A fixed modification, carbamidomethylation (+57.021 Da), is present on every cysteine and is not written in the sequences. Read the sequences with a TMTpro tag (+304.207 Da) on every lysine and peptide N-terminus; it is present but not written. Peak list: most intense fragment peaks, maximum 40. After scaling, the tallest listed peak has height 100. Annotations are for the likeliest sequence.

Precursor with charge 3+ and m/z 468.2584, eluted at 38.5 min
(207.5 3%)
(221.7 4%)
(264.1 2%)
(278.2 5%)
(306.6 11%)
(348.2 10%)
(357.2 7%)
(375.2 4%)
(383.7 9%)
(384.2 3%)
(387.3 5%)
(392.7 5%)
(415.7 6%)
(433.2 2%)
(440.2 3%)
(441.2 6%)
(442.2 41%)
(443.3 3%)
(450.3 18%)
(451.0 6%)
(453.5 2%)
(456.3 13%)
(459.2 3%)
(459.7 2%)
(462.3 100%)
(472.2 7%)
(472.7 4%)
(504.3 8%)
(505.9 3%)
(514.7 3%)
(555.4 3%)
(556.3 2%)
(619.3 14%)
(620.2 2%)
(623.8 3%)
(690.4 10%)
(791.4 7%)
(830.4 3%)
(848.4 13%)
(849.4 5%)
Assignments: y3 +TVR (375.2); y4 +E (504.3); y5 +D (619.3); y6 +A (690.4); y7 +T (791.4); y8 +G (848.4); b1 +H (442.2); b1^2+ (221.7); b2 +L (555.4); b2^2+ (278.2); b3^2+ +G (306.6); b5^2+ +TA (392.7); b6^2+ +D (450.3); b7^2+ +E (514.7); y8-H2O (830.4); b4-H2O^2+ (348.2); b5-H2O^2+ (383.7); precursor-H2O^3+ (462.3); b1 isotope (443.3); y5 isotope (620.2); y8 isotope (849.4)
Candidates:
* HLGTADETVR, probability 99%
Modified residues: only the fixed ones
Formula: C53[13C]7H100N16[15N]2O20
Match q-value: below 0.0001
Protein: Putative integral membrane protein (KY5_3728c, A0A291QB64)
Location: 36-45
Organism: Streptomyces formicae
Observed mass: 1401.753 Da
Order not shown by the fragments: T8-R10

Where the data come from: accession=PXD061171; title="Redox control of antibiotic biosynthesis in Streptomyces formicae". The sample material stems from Streptomyces formicae. Conditions of this sample: material: whole-cell biomass; medium: SFM agar; time: 5 days growth. Proteins were digested with trypsin. Spectra from Orbitrap Eclipse, fragmentation method CID. Fragment tolerance: 0.5 m/z.